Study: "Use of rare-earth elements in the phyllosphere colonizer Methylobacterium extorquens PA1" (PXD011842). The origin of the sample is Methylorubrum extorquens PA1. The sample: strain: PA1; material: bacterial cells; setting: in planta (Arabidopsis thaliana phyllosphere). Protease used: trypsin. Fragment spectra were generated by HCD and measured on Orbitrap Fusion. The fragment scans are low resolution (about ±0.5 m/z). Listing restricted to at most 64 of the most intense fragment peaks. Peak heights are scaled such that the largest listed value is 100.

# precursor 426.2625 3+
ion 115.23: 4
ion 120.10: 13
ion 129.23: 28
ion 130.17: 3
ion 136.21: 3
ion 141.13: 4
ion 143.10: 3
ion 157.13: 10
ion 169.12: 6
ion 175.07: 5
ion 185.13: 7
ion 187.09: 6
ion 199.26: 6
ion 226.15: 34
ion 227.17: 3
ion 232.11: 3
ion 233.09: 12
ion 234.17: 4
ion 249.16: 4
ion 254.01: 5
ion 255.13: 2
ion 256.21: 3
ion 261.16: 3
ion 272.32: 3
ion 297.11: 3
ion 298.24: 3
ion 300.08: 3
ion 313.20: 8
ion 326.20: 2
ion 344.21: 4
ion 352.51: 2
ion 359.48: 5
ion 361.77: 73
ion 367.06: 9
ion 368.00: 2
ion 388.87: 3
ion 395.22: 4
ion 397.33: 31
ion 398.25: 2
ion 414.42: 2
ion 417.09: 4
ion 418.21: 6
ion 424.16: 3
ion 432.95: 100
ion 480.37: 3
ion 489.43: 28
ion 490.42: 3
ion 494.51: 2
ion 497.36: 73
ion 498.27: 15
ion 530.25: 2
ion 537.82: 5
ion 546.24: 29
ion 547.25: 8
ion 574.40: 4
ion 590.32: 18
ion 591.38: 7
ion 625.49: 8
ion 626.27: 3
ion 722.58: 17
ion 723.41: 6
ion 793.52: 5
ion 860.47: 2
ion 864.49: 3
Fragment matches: 175.07: y1, 497.36: y4, 625.49: y5, 313.20: y5(2+), 722.58: y6, 361.77: y6(2+), 793.52: y7, 397.33: y7(2+), 864.49: y8, 432.95: y8(2+), 489.43: y9(2+), 546.24: y10(2+), 574.40: y11(2+), 187.09: b2, 300.08: b3, 157.13: y1-18, 169.12: b2-18, 498.27: y4 isotope, 723.41: y6 isotope
Peptide: EGLIAAPKPKPR, near certain, 99%
Mods: none; Theoretical neutral mass: 1275.7663 Da; Error: -0.5 ppm; Matched intensity: 63%; Bonds covered: 9 of 11; Residues the ladder does not order: P9-P11